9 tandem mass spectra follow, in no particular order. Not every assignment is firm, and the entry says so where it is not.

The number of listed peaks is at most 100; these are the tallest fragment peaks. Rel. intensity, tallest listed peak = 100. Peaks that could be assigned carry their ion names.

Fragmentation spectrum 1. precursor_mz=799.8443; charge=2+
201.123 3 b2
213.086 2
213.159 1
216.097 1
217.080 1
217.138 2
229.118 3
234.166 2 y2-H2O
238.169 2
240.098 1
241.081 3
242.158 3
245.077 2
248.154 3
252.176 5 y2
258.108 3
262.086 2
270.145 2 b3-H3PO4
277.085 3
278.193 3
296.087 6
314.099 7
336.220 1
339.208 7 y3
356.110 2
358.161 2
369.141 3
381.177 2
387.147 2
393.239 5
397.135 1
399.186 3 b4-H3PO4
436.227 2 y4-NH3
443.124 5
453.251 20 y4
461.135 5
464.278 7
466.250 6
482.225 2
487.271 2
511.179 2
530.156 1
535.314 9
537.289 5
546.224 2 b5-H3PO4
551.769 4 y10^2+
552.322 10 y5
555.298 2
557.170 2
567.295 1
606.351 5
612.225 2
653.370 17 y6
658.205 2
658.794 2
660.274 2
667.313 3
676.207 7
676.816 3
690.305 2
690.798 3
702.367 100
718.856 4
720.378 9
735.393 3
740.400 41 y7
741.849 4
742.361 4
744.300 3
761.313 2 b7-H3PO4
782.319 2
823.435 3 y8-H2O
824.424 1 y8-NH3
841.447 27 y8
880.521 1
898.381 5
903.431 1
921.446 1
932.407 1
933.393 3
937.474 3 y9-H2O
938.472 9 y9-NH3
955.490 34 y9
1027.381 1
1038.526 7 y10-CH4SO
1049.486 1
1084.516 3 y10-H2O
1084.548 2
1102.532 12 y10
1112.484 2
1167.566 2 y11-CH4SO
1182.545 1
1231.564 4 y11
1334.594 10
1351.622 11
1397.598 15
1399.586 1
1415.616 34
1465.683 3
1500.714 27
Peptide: LSS[Phospho]EM[Oxidation]NTSTVNSAR[Label:13C(6)]
ID confidence: high, 90%
Could also be: LS[Phospho]SEM[Oxidation]NTSTVNSAR[Label:13C(6)], very low, 10%
The doubt is over which residue is modified.
Monoisotopic mass: 1597.6750 Da
Explained intensity: 36%
Protein: Lamin-B1 (LMNB1, P20700)

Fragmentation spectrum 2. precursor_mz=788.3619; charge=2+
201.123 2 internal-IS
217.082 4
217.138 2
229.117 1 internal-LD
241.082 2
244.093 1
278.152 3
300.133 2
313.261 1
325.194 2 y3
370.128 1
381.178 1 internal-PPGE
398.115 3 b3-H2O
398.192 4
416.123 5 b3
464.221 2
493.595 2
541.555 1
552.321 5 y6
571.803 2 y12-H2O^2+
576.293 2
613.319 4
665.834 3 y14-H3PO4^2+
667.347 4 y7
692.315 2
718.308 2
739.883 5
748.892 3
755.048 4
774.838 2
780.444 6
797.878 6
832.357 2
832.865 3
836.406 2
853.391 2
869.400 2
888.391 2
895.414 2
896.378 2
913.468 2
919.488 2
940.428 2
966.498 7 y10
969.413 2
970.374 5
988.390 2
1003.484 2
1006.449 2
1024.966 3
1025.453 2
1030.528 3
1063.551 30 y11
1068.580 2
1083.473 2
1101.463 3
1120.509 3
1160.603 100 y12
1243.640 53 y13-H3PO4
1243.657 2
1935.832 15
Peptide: FST[Phospho]PPGELDGGISGR[Label:13C(6)]
ID confidence: moderate, 80%
Could also be: FS[Phospho]TPPGELDGGISGR[Label:13C(6)], very low, 20%
The doubt is over which residue is modified.
Protein: BCL11 transcription factor A (BCL11A, Q9H165)

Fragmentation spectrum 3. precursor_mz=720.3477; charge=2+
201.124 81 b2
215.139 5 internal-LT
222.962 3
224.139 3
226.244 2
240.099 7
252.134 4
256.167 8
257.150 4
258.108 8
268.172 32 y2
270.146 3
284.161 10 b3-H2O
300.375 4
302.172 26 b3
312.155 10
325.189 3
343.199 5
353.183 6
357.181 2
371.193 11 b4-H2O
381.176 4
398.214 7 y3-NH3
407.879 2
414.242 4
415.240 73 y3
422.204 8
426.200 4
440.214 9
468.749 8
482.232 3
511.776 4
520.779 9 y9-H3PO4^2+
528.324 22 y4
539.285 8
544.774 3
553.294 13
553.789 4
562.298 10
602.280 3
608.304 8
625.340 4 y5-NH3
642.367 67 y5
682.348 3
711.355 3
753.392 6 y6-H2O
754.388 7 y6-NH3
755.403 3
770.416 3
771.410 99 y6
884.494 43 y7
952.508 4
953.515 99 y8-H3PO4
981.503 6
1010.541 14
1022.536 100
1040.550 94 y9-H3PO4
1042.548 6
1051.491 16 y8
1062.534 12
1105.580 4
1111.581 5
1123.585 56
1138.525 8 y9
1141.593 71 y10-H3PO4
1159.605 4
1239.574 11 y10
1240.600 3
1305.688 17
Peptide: SLTSS[Phospho]LENIFSR[Label:13C(6)]
ID confidence: very high, 99%
Monoisotopic mass: 1438.6801 Da
Explained intensity: 66%
Protein: TBC1 domain family member 4 (TBC1D4, O60343)

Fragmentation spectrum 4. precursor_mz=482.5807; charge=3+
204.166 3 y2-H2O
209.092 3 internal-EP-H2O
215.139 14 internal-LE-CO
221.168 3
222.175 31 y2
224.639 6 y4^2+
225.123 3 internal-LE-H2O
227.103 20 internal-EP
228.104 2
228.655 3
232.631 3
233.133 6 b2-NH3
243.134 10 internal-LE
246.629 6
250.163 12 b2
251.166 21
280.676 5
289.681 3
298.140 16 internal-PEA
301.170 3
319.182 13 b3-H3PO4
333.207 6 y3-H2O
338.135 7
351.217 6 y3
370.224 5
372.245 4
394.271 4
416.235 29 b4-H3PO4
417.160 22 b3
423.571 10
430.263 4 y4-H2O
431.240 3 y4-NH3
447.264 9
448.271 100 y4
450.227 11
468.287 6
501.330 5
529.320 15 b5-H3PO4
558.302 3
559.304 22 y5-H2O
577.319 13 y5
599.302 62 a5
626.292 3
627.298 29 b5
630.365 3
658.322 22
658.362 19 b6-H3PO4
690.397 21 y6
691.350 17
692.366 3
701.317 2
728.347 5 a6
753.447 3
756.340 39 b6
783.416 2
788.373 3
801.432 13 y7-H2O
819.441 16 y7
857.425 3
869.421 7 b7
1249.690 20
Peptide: SR[Label:13C(6)]S[Phospho]PLELEPEAK[Label:2H(4)]
ID confidence: very high, 98%
Monoisotopic mass: 1444.7208 Da
Explained intensity: 75%
Protein: DNA damage-binding protein 2 (DDB2, Q92466)

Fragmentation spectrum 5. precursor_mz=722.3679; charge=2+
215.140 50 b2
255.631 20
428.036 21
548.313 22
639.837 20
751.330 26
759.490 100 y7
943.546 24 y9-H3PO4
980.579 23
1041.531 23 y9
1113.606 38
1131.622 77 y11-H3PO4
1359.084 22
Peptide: TISTS[Phospho]DPAEVLVK[Label:2H(4)]
ID confidence: high, 85%
Could also be: something else, very low, 15%
Monoisotopic mass: 1442.7207 Da
Explained intensity: 59%
Protein: Protein LYRIC (MTDH, Q86UE4)

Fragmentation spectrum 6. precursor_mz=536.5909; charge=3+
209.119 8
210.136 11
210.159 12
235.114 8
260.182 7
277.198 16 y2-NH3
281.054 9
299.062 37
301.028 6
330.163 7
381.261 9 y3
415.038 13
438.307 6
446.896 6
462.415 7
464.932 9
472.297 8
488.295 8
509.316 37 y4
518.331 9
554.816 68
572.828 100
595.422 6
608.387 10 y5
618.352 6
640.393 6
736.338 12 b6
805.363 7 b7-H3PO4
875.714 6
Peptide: SDQR[Label:13C(6)]ENS[Phospho]PVQSIR[Label:13C(6)]
ID confidence: moderate, 80%
Could also be: something else, very low, 20%

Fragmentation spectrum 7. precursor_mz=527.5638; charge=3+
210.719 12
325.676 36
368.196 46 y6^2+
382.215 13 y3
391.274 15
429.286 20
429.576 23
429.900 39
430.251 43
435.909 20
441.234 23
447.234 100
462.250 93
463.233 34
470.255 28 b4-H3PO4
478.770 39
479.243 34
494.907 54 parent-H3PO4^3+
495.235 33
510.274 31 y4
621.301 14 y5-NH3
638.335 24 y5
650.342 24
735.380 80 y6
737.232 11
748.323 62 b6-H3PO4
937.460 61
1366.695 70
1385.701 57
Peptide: TR[Label:13C(6)]HS[Phospho]PT[Phospho]PQQSNR[Label:13C(6)]
ID confidence: moderate, 65%
Could also be: T[Phospho]R[Label:13C(6)]HSPT[Phospho]PQQSNR[Label:13C(6)], very low, 15%; T[Phospho]R[Label:13C(6)]HS[Phospho]PTPQQSNR[Label:13C(6)], very low, 5%
The doubt is over which residue is modified.
Protein: Serine/arginine repetitive matrix protein 1 (SRRM1, Q8IYB3)

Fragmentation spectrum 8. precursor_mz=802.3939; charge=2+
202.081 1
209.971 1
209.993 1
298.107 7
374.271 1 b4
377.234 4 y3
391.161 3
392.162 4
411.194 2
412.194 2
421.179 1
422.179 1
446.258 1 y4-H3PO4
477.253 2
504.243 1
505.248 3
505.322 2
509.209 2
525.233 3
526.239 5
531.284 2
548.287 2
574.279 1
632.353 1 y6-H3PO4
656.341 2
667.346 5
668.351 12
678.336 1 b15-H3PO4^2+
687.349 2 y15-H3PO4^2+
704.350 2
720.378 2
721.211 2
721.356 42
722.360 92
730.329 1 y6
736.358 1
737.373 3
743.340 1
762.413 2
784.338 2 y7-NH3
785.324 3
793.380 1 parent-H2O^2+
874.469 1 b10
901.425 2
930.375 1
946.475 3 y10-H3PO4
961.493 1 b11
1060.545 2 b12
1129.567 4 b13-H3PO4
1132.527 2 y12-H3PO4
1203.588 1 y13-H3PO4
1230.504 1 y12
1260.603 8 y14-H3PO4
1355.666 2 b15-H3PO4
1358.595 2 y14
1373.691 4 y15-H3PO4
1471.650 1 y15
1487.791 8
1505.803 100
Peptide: K[Label:2H(4)]LGAGEGGEASVS[Phospho]PEK[Label:2H(4)]
ID confidence: high, 90%
Monoisotopic mass: 1602.7742 Da
Explained intensity: 13%
Protein: Treacle protein (TCOF1, Q13428)

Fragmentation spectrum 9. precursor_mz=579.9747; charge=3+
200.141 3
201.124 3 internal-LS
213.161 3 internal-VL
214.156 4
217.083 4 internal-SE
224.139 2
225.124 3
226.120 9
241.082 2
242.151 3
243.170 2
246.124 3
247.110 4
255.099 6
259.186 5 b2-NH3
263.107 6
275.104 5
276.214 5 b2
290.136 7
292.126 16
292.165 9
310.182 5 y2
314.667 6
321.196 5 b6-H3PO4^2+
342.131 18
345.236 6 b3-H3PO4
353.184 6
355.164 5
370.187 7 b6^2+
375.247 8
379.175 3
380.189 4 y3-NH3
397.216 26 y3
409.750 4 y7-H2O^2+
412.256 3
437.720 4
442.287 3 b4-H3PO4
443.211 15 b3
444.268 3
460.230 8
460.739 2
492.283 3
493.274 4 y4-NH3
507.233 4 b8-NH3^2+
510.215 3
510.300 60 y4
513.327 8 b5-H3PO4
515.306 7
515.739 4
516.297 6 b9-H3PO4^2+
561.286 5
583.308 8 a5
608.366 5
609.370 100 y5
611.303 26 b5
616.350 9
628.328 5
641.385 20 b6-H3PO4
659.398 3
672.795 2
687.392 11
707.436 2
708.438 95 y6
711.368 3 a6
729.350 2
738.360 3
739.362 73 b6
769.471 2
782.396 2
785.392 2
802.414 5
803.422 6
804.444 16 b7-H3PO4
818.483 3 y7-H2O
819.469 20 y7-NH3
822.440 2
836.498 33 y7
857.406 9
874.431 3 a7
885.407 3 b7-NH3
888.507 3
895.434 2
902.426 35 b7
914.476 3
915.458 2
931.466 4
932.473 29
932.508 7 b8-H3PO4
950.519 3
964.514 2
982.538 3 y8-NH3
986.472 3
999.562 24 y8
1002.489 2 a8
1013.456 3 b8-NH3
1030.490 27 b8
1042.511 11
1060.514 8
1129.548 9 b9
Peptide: LR[Label:13C(6)]S[Phospho]PAQYQVVLSER[Label:13C(6)]
ID confidence: very high, 99%
Monoisotopic mass: 1736.9013 Da
Explained intensity: 69%
Protein: Nicotinate phosphoribosyltransferase (NAPRT, Q6XQN6)

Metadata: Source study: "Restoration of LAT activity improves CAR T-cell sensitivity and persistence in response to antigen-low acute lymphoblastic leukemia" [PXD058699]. Biological source: Homo sapiens. Proteins were digested with trypsin. Instrument = Q Exactive HF-X. Charge deconvolution was applied to those fragments whose charge was readable.